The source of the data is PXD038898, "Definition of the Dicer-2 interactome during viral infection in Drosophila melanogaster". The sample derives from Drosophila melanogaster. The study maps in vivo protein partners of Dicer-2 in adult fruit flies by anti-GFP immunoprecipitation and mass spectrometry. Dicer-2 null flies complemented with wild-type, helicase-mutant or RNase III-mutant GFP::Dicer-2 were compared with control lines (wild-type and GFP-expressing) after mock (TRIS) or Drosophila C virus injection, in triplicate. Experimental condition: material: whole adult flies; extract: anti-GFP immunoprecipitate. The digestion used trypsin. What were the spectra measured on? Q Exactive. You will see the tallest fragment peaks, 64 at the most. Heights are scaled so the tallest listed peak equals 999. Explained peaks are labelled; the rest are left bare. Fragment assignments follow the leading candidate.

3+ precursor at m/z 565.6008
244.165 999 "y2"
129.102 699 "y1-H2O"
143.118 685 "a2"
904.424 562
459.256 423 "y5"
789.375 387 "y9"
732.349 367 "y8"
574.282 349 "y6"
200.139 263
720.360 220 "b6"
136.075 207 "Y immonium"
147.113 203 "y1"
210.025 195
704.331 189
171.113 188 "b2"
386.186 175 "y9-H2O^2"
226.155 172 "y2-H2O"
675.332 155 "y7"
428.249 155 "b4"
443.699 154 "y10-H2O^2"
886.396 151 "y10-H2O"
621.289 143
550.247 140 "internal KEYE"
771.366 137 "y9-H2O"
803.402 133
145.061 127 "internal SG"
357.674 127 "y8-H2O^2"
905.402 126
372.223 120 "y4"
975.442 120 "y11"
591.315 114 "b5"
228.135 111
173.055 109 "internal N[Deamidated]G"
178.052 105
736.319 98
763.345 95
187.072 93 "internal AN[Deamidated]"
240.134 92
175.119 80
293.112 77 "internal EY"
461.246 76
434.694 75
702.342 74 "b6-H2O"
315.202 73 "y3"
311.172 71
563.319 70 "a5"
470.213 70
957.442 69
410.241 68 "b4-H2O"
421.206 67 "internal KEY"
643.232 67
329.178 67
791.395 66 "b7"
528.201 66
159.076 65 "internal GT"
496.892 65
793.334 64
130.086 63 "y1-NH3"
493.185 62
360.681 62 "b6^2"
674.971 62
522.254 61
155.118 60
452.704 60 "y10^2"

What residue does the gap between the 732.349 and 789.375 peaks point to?
The match is glycine (G): gap 57.026, residue mass 57.021.

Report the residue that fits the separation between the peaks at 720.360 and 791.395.
It works out to 71.035, which fits alanine (A) (residue mass 71.037).

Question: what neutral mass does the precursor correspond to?
Take the m/z, subtract 1.00728, multiply what remains by 3, and you get 1693.781 Da.

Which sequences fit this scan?
AVKEYEAN[Deamidated]GGTDSGAPK
P(correct): 0.99
Next best: -